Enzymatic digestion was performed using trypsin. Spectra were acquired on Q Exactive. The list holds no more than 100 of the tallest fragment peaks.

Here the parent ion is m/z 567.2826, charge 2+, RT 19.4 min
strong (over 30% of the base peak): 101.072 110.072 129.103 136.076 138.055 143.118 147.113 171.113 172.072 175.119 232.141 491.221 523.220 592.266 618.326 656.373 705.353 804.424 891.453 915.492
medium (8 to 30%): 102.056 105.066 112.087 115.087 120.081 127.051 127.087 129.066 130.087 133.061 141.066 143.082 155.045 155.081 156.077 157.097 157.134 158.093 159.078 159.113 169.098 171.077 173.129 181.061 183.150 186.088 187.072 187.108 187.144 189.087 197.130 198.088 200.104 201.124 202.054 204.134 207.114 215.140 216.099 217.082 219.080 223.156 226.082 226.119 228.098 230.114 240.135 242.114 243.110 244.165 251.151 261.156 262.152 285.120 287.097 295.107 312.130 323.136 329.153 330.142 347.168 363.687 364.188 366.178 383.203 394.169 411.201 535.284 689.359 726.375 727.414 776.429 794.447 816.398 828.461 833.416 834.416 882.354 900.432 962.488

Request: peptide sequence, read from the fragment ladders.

The precursor ion at m/z 567.2826 carries charge 2+, so its neutral mass is 1132.551 Da.

The y ladder begins at 19.018 (water plus a proton) and is read from the C-terminus:
y1 175.119: +156.101 = R
y2 232.141: +57.022 = G
y3 347.168: +115.027 = tentatively D
y5 491.221: +144.053 = a mass that would fit G + S
y6 592.266: +101.045 = T
y7 705.353: +113.087 = L/I
y8 804.424: +99.071 = V
y9 891.453: +87.029 = S
y10 962.488: +71.035 = A
What is left from the last y ion to MH+: 171.07 = a mass that would fit G + N

Reading the b ions from the N-terminus, with a proton (1.007) as the start:
b2 172.072: +171.065 = a mass that would fit G + N
b3 243.110: +71.038 = A
b4 330.142: +87.032 = S

That gives [171.065]ASVLT[144.053][115.027]GR; these steps do not settle the rest. L stands for leucine or isoleucine, which have the same mass.

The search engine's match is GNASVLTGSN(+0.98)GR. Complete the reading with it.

171.065: GN, 171.064 by calculation
144.053: GS, 144.053 by calculation
115.027: N(+0.98), 115.027 by calculation
Its calculated mass is 1132.547 Da, and the precursor gives 1132.551.

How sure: 98%
Marked peaks: immonium R-NH3 112.087 | b2-NH3 155.045 | y1-NH3 158.093 | b2 172.072 | y1 175.119 | b3-NH3 226.082 | y2 232.141 | b3 243.110 | b4-H2O 312.130 | b4 330.142 | y3 347.168 | b5-H2O 411.201 | y5 491.221 | y6 592.266 | y7 705.353 | y8 804.424 | y9 891.453 | y10 962.488